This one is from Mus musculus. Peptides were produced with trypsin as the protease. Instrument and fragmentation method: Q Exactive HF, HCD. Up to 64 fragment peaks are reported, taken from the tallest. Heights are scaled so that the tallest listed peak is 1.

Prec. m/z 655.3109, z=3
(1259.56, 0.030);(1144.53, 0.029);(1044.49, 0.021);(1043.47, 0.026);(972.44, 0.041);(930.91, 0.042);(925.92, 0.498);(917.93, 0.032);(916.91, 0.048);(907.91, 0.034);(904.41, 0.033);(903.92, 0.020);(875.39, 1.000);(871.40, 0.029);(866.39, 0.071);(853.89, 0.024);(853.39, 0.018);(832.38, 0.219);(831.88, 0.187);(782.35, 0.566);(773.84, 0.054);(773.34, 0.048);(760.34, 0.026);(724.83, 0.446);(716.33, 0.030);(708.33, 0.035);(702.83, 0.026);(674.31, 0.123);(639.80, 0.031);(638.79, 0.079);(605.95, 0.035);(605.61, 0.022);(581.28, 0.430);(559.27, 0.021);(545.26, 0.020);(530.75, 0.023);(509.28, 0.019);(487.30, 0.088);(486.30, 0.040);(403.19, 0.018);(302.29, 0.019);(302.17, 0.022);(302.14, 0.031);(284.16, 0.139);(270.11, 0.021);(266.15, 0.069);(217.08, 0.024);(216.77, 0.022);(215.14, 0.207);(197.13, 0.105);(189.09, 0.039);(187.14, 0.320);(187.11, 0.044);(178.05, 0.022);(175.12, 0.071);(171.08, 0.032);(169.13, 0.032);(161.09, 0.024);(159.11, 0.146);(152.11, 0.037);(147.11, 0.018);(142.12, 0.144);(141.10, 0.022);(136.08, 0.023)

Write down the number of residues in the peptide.
17 residues in total.

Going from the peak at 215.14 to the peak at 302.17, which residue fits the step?
The gap comes to 87.03. The residue that fits is serine (S), residue mass 87.03.

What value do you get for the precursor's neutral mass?
1962.911 Da [(m/z − 1.00728) × 3].

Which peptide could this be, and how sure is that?
ITSVDTADTATYYC(+57.02)ARR [0.99]

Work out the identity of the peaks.
875.39 (y15^2) | 782.35 (y13^2) | 925.92 (y16^2) | 724.83 (y12^2) | 581.28 (y9^2) | 187.14 (a2) | 832.38 (y14^2 M+1) | 215.14 (b2) | 831.88 (y14^2) | 159.11 (internal-SV-CO) | 284.16 (b3-H2O) | 674.31 (y11^2) | 197.13 (b2-H2O) | 638.79 (y10^2) | 866.39 (y15-H2O^2) | 175.12 (y1) | 773.84 (y13-H2O^2 M+1) | 916.91 (y16-H2O^2) | 773.34 (y13-H2O^2) | 187.11 (internal-SV) | 972.44 (y7-NH3) | 189.09 (internal-TS) | 171.08 (internal-TS-H2O) | 302.14 (internal-SVD) | 1043.47 (y8-NH3) | 161.09 (internal-TS-CO) | 217.08 (internal-DT) | 530.75 (y8^2) | 136.08 (Y immonium) | 302.17 (b3) | 545.26 (y4-NH3)

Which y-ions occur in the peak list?
y1, y8, y9, y10, y11, y12, y13, y14, y15 and y16.